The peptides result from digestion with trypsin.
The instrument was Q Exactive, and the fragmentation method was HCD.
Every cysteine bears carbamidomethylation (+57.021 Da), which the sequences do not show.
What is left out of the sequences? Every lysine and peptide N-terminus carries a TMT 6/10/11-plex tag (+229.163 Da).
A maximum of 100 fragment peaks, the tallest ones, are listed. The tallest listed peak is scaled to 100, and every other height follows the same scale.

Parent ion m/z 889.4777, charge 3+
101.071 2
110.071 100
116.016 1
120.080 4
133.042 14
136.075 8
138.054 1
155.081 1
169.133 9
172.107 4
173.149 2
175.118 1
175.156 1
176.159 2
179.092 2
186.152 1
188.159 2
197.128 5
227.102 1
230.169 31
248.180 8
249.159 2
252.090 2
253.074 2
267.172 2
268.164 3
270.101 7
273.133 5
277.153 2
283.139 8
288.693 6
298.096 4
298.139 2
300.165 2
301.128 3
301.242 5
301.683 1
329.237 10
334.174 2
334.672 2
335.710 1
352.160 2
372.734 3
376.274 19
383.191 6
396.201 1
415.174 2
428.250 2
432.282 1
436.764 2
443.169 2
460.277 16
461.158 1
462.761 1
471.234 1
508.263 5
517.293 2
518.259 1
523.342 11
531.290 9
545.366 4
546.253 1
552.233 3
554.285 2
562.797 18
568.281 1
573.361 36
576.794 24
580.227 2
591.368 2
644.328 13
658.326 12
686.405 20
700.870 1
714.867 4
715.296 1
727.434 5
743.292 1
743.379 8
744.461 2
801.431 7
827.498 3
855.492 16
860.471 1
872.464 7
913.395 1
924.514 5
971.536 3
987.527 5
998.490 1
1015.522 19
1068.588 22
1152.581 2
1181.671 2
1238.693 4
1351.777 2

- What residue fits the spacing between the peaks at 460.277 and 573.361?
  With a residue mass of 113.084, leucine or isoleucine (L/I) matches the gap of 113.084.

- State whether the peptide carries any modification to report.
  None to report.

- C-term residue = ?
  It is lysine (K).

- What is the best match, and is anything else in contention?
  VMLPGQCHYLGLPVADYFK
Confidence: very high

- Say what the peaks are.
  - 110.07: imm. H
- 573.36: b3
- 230.17: cleaved tag
- 576.79: b8++
- 1068.59: y7
- 686.41: y3
- 1015.52: b7
- 376.27: y1
- 460.28: b2
- 855.49: b6
- 133.04: imm. C(cam)
- 658.33: b9++
- 523.34: y2
- 329.24: b1
- 169.13: int. PV-CO
- 136.08: imm. Y
- 283.14: int. PGQ
- 743.38: b11++
- 872.46: y5
- 270.10: int. CH-CO
- 801.43: y4
- 383.19: int. PVAD
- 197.13: int. PV
- 727.43: b5
- 301.24: a1
- 273.13: int. HY-CO
- 987.53: a7
- 714.87: b10++
- 1238.69: y9
- 298.10: int. CH
- 545.37: a3
- 120.08: imm. F
- 301.13: int. HY
- 268.16: int. LPG
- 827.50: a6
- 971.54: y6
- 1351.78: y10
- 443.17: int. PGQC
- 101.07: imm. Q
- 334.17: int. YLG
- 580.23: int. PGQCH
- 249.16: int. YL-CO
- 1152.58: b8
- 1181.67: y8
- 277.15: int. YL
- 461.16: int. CHY
- 743.29: int. PGQCHY
- 155.08: int. PG
- 546.25: int. PVADY
- 998.49: b7-NH3
- 568.28: b8-NH3++
- 432.28: a2
- 471.23: int. HYLG

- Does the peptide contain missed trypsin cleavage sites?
  None present.

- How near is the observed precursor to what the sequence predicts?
  The mass error is -2.0 ppm, as the calculated m/z is 889.4795.

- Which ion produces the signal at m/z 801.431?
  mz=801.431; ion=y4; description=the last 4 residues (DYFK), charge 1+